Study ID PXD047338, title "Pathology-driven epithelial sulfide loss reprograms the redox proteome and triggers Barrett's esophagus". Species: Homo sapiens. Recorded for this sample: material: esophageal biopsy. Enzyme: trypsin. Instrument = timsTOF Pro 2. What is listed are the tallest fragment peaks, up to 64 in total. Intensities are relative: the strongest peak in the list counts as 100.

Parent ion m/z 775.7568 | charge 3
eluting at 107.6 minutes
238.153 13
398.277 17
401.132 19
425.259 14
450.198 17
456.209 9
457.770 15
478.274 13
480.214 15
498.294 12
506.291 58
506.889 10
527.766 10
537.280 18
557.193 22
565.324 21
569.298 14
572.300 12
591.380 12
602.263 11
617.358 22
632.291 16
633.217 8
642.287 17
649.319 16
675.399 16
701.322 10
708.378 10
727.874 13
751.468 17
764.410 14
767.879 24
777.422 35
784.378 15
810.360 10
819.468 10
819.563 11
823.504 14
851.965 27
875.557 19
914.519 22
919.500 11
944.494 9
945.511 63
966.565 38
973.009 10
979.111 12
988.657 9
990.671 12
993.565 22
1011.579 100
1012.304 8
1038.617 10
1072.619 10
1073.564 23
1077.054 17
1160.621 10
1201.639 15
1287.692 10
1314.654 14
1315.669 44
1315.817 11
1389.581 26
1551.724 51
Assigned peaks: 450.20 (b5-NH3), 457.77 (y8++), 506.29 (y9++), 527.77 (b11-H2O++), 617.36 (y5), 649.32 (b13-NH3++), 851.97 (y15++), 914.52 (y8), 944.49 (b10), 993.57 (y9-H2O), 1011.58 (y9), 1314.65 (b13)
Putative peptide: (+42.01)-AGAQPGVHALQLEPPTVVETLR
Chance of being right: 60%
Alternatives: something else - 40%